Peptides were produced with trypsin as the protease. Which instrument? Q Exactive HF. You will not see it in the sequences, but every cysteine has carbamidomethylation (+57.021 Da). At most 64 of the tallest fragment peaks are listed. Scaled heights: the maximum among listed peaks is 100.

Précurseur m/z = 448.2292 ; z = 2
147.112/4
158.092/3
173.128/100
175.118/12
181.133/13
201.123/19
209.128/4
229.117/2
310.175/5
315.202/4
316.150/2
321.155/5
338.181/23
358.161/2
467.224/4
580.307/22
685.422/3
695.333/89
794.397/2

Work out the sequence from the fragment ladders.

Taking the precursor at m/z 448.2292 with its charge of 2+, we get a neutral mass of 894.444 Da.

y series | from C-terminus | start H2O + H+ (19.018):
y1 175.118: +156.100 = R
y2 338.181: +163.063 = Y
y3 467.224: +129.043 = E
y4 580.307: +113.083 = L/I
y5 695.333: +115.026 = D
y6 794.397: +99.064 = V
Delta mass, final y ion to intact peptide (MH+): 101.05 = T

b ladder, starting at 1.007 for a proton, read from the N-terminus:
b2 201.123: +200.116 = possibly L/I + S, or T + V
b3 316.150: +115.027 = D

TVDLEYR is the matched peptide, and its calculated mass is 894.445 Da. The steps do not tell L from I, so the letters chosen there are not shown by the ladders.

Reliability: confident
Peaks accounted for: 158.092 = y1-NH3, 173.128 = a2, 175.118 = y1, 201.123 = b2, 229.117 = internal-DL, 316.150 = b3, 321.155 = y2-NH3, 338.181 = y2, 358.161 = internal-DLE, 467.224 = y3, 580.307 = y4, 695.333 = y5, 794.397 = y6